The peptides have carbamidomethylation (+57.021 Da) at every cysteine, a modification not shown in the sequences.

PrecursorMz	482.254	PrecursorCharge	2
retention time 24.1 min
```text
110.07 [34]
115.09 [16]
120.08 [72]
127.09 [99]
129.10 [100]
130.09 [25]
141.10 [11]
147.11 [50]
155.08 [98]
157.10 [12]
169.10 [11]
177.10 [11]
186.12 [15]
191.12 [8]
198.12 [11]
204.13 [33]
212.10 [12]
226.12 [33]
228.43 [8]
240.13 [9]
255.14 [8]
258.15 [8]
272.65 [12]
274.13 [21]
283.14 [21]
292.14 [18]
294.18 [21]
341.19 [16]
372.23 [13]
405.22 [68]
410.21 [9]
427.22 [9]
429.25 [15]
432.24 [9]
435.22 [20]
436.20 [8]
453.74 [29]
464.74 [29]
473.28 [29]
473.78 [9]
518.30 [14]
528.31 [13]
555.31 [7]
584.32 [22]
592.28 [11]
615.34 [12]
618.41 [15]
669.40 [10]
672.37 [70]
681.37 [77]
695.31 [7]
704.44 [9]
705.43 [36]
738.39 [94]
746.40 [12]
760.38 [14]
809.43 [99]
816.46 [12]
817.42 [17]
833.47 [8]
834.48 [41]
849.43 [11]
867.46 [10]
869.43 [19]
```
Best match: GPHGSVGPAGK
Confidence in the match: secure
Calculated monoisotopic mass: 962.4934 Da | Bond coverage: 9 of 10 | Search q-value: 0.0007 | Protein match: Collagen alpha-2(I) chain (Col1a2, P02466) | Location: 970-980 | Measured neutral mass: 962.493 Da | Peptide ends: one end was not made by the enzyme
Assignments:
```text
110.07 [34] [H immonium]
115.09 [16] [unknown]
120.08 [72] [unknown]
127.09 [99] [a2]
129.10 [100] [y1-H2O]
130.09 [25] [y1-NH3]
141.10 [11] [PA-CO internal]
147.11 [50] [y1]
155.08 [98] [b2]
157.10 [12] [VG internal]
169.10 [11] [PA internal]
177.10 [11] [unknown]
186.12 [15] [y2-H2O]
191.12 [8] [unknown]
198.12 [11] [unknown]
204.13 [33] [y2]
212.10 [12] [unknown]
226.12 [33] [GPA internal]
228.43 [8] [unknown]
240.13 [9] [unknown]
255.14 [8] [unknown]
258.15 [8] [y3-NH3]
272.65 [12] [unknown]
274.13 [21] [b3-H2O]
283.14 [21] [GPAG internal]
292.14 [18] [b3]
294.18 [21] [unknown]
341.19 [16] [unknown]
372.23 [13] [y4]
405.22 [68] [y9++]
410.21 [9] [unknown]
427.22 [9] [unknown]
429.25 [15] [y5]
432.24 [9] [unknown]
435.22 [20] [unknown]
436.20 [8] [b5]
453.74 [29] [y10++]
464.74 [29] [unknown]
473.28 [29] [unknown]
473.78 [9] [unknown]
518.30 [14] [unknown]
528.31 [13] [unknown]
555.31 [7] [unknown]
584.32 [22] [unknown]
592.28 [11] [b7]
615.34 [12] [y7]
618.41 [15] [unknown]
669.40 [10] [unknown]
672.37 [70] [y8]
681.37 [77] [unknown]
695.31 [7] [unknown]
704.44 [9] [unknown]
705.43 [36] [unknown]
738.39 [94] [unknown]
746.40 [12] [unknown]
760.38 [14] [b9]
809.43 [99] [y9]
816.46 [12] [unknown]
817.42 [17] [unknown]
833.47 [8] [unknown]
834.48 [41] [unknown]
849.43 [11] [unknown]
867.46 [10] [unknown]
869.43 [19] [unknown]
```

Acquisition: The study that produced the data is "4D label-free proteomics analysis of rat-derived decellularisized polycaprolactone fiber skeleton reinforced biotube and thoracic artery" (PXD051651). The biological source of the sample is Rattus norvegicus. Decellularized scaffolds trypsin-digested; peptides separated on EASY-nLC 1000 nano-UHPLC, NSI ionization, analysed label-free (4D) on Orbitrap Exploris 480. The sample: material: decellularized polycaprolactone fiber reinforced biotube. Protein cleavage by trypsin. Fragmentation by HCD.